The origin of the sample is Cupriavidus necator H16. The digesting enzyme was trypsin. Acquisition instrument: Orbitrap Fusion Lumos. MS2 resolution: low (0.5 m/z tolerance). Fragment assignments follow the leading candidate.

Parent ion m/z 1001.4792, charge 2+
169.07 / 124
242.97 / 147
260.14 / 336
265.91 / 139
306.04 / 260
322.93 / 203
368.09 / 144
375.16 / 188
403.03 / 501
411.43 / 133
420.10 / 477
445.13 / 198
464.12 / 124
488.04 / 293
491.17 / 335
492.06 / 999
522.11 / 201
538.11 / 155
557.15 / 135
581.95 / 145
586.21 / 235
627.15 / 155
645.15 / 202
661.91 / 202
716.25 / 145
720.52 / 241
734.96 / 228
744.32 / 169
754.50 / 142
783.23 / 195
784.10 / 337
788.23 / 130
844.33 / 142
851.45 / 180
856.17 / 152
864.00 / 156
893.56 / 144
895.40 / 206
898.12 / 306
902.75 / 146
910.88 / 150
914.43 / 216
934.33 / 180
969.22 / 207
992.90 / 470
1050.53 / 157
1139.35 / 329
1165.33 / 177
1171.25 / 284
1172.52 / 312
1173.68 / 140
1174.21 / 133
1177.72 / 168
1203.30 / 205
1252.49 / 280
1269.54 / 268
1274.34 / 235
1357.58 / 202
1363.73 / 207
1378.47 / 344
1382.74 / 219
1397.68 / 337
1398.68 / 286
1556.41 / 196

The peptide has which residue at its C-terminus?
Arginine [R].

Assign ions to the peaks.
y4+ 445.13
y10++ 538.11
y11++ 586.21
y17++ 902.75
b4+ 403.03
b7+ 716.25
b18++ 914.43
y12-NH3+ 1269.54
b6-H2O+ 627.15
a4+ 375.16
b6+ or y6+ 645.15
y13+ or b13+ 1357.58
p-H2O++ 992.90

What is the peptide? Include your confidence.
(pyro)-QSGFIEADPNLSDAEKAAR
Reliability: 98%

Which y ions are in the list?
y4, y10, y11 and y17.

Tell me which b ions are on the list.
b4, b7 and b18.

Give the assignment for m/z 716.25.
The ion b7+ accounts for m/z 716.25: the first 7 residues (QSGFIEA), charge 1+.

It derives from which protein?
Protein translocase subunit SecA (secA, Q0K6N3), residues 525 to 543.